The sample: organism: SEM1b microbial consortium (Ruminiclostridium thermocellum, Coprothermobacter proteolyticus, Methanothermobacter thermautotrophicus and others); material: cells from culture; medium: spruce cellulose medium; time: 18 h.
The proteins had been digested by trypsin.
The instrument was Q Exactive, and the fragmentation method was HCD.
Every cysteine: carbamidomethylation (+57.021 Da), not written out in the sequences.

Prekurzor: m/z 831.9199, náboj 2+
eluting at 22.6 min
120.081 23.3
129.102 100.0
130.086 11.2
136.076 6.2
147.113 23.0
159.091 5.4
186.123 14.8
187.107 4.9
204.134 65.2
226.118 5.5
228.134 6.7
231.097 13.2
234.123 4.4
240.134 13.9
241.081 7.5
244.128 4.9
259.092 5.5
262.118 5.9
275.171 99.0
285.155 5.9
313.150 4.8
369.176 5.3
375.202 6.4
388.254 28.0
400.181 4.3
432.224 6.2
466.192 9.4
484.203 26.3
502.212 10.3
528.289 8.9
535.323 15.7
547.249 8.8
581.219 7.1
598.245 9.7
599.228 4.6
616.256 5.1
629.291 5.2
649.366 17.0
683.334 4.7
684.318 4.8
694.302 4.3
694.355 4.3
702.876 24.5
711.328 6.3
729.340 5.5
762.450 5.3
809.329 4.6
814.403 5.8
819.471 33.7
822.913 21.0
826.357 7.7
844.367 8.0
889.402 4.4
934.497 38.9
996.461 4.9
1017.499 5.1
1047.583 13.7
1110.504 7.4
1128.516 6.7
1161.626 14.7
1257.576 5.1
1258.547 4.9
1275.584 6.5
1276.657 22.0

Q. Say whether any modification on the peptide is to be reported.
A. Nope.

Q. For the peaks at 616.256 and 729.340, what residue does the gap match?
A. gap=113.084; residue=leucine or isoleucine (L/I); residue mass=113.084

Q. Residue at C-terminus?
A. Lysine (K)

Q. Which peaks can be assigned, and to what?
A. 129.10 [y1-H2O+], 275.17 [y3+], 204.13 [y2+], 934.50 [y9+], 819.47 [y8+], 388.25 [y4+], 484.20 [b4-H2O+], 702.88 [y13++], 120.08 [F immonium], 147.11 [y1+], 1276.66 [y12+], 822.91 [prec-H2O++], 649.37 [y6+], 535.32 [y5+], 186.12 [y2-H2O+], 1161.63 [y11+], 1047.58 [y10+], 231.10 [a2+], 130.09 [y1-NH3+], 502.21 [b4+], 598.25 [b5-H2O+], 844.37 [b7+], 826.36 [b7-H2O+], 241.08 [b2-H2O+], 1110.50 [b10-H2O+], 228.13 [int NL], 1128.52 [b10+], 1275.58 [b11+], 375.20 [int LNF], 711.33 [b6-H2O+], 432.22 [int GLNF], 262.12 [int NF], 285.16 [int GLN], 729.34 [b6+], 259.09 [b2+], 762.45 [y7+], 369.18 [b3-H2O+], 629.29 [b11-H2O++], 616.26 [b5+], 1257.58 [b11-H2O+], 187.11 [y2-NH3+], 996.46 [b9-H2O+], 244.13 [int KD], 1258.55 [b11-NH3+], 599.23 [b5-NH3+], 234.12 [int NF-CO], 400.18 [int NLDG]

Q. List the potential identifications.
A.
1) EEKDNLDGLNFIAGK | high

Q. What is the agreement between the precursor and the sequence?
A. Theoretical m/z 831.9203; mass error -0.5 ppm.

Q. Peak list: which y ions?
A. y1, y2, y3, y4, y5, y6, y7, y8, y9, y10, y11, y12 and y13.

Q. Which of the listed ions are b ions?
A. b2, b4, b5, b6, b7, b10 and b11.